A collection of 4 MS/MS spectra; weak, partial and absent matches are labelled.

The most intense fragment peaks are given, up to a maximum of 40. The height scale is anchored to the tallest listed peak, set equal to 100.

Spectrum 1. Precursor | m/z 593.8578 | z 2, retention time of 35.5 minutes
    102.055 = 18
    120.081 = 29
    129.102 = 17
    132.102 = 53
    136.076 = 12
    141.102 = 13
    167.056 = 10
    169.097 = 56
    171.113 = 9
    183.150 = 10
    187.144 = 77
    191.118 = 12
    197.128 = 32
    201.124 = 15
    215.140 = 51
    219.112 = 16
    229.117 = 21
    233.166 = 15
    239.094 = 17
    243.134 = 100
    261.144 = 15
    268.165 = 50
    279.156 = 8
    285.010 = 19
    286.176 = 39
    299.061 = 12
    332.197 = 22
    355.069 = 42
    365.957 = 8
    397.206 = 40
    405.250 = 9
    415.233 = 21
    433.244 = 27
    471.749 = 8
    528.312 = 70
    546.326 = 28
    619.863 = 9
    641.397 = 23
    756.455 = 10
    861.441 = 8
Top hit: TLAFLIPAVEL (confidence 99%)
Monoisotopic mass: 1185.7009 Da
Assigned peaks:
243.134 → y2-H2O
187.144 → a2
528.312 → y5
169.097 → internal PA
132.102 → y1
215.140 → b2
268.165 → b3-H2O
397.206 → internal PAVE
286.176 → b3
197.128 → b2-H2O
120.081 → imm. F
546.326 → b5
433.244 → b4
641.397 → y6
332.197 → internal LAF
415.233 → b4-H2O
229.117 → internal VE
102.055 → imm. E
219.112 → internal AF
261.144 → y2
201.124 → internal VE-CO
141.102 → internal PA-CO
191.118 → internal AF-CO
756.455 → b7
171.113 → internal AV
405.250 → a4

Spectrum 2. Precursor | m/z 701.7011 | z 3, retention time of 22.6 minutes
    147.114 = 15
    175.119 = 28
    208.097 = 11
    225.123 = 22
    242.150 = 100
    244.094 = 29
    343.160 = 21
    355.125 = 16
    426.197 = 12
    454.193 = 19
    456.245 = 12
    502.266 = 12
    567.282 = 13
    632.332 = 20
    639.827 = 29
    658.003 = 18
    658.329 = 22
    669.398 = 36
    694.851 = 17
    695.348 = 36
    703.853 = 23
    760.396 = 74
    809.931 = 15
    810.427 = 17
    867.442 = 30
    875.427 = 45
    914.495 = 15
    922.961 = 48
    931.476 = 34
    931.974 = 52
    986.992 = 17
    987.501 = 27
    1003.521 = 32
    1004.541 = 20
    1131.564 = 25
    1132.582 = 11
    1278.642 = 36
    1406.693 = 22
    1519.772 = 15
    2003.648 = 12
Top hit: LQQDVLQFQKN(+0.98)QTNLER (confidence 75%) or LQQDVLQFQKNQ(+0.98)TNLER (confidence 15%)
Assigned peaks under the best match:
242.150 → b2
760.396 → y6
931.974 → y15(2+) M+1
922.961 → y15-NH3(2+)
875.427 → y7
1278.642 → y10
695.348 → y11-NH3(2+)
931.476 → y15(2+)
1003.521 → y8
867.442 → y14(2+)
244.094 → internal QD
639.827 → y10(2+)
175.119 → y1
987.501 → y16-NH3(2+) M+1
1131.564 → y9
703.853 → y11(2+)
1406.693 → y11
225.123 → b2-NH3
343.160 → internal QDV
632.332 → y5
810.427 → y13(2+) M+1
694.851 → y11-H2O(2+)
986.992 → y16-NH3(2+)
1519.772 → y12
809.931 → y13(2+)
567.282 → b5-NH3
456.245 → internal QDVL
502.266 → y8(2+)

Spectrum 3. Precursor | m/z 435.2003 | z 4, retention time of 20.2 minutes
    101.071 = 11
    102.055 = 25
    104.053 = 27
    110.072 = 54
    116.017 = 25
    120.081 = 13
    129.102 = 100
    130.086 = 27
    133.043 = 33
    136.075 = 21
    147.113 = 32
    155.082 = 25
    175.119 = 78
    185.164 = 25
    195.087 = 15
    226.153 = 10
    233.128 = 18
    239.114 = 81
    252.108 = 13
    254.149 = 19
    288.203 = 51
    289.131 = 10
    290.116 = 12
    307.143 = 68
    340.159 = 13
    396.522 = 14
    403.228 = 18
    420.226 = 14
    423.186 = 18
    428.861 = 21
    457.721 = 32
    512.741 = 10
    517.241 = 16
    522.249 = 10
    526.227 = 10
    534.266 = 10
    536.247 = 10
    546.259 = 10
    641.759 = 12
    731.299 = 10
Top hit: THTGEKPYEC(+57.02)NIC(+57.02)K with an M+1 precursor (confidence 99%)
Monoisotopic mass: 1735.7658 Da
Assigned peaks:
129.102 → y1-H2O
239.114 → b2
307.143 → y2
110.072 → imm. H
133.043 → imm. C(cam)
147.113 → y1
457.721 → b8(2+)
130.086 → y1-NH3
102.055 → imm. E
136.075 → imm. Y
517.241 → y4-NH3
420.226 → y3
340.159 → b3
290.116 → y2-NH3
526.227 → b5
522.249 → b9(2+)
289.131 → y2-H2O
534.266 → y4

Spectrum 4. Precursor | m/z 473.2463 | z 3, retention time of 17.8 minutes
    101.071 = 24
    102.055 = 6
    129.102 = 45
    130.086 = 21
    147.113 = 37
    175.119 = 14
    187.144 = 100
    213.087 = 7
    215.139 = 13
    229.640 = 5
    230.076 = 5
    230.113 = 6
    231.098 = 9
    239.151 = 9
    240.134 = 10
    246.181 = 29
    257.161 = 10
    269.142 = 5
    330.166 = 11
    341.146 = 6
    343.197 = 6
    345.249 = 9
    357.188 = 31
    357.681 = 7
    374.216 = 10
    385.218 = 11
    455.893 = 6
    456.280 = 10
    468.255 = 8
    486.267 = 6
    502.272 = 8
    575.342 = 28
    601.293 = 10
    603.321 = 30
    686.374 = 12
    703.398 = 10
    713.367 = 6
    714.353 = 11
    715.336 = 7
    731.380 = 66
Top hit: KQQTN(+0.98)NQTEVVK (confidence 85%) or KQQTNN(+0.98)QTEVVK (confidence 10%)
Monoisotopic mass: 1416.7209 Da
Assigned peaks under the best match:
129.102 → y1-H2O
147.113 → y1
246.181 → y2
575.342 → y5
101.071 → imm. Q
130.086 → y1-NH3
686.374 → y6-NH3
330.166 → internal TEV
385.218 → b3
257.161 → b2
601.293 → b5
240.134 → b2-NH3
456.280 → y4-H2O
703.398 → y6
345.249 → y3
239.151 → b2-H2O
468.255 → b4-H2O
715.336 → b6
343.197 → y6-H2O(2+)
486.267 → b4
102.055 → imm. E

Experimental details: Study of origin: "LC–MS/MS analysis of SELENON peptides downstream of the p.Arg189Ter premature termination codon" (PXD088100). This one is from Homo sapiens. The study tests whether the SELENON p.Arg189Ter nonsense variant undergoes translational readthrough by looking for peptides downstream of the premature stop codon. HEK293 cells expressing wild-type or R189* SELENON, grown with sodium selenite, were analysed as whole-cell lysates and as FLAG immunoprecipitates, one run each. The proteins underwent trypsin digestion. Instrument = Q Exactive; fragmentation = HCD.